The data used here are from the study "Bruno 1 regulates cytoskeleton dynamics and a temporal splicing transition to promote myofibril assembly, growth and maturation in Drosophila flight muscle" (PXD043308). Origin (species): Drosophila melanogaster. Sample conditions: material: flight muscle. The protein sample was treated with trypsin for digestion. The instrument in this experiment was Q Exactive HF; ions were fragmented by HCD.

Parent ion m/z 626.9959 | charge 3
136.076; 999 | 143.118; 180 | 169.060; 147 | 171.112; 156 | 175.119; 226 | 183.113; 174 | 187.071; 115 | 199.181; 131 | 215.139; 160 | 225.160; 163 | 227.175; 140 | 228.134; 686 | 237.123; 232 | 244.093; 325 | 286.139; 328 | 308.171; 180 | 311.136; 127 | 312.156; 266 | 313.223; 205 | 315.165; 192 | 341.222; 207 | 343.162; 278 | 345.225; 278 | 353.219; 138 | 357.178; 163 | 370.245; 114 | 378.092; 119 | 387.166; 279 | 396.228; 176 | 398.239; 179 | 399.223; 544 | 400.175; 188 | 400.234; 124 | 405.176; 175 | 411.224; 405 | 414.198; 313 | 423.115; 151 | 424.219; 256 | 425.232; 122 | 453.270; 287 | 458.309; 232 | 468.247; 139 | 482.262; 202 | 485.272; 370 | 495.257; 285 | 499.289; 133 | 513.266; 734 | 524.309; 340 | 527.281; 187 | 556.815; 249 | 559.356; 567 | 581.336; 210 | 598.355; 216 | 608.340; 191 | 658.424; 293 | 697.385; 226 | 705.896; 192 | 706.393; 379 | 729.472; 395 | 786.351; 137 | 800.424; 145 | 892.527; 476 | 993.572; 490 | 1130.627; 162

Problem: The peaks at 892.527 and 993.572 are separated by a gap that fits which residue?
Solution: The residue matching the gap of 101.045 is threonine (T), residue mass 101.048.

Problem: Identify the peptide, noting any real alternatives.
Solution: EGTYQGLHTYAVTIGLR (firm)

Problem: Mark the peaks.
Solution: immonium Y 136.08, b2-H2O 169.06, y1 175.12, b2 187.07, internal GLH 308.17, y3 345.23, y4 458.31, y10-H2O 2+ 556.82, y5 559.36, y6 658.42, y13-H2O 2+ 705.90, y13-NH3 2+ 706.39, y8 892.53, y9 993.57, y10 1130.63

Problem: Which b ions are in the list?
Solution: b2.

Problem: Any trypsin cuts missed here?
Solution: Missed sites: 0.

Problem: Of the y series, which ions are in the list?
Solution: y1, y3, y4, y5, y6, y8, y9 and y10.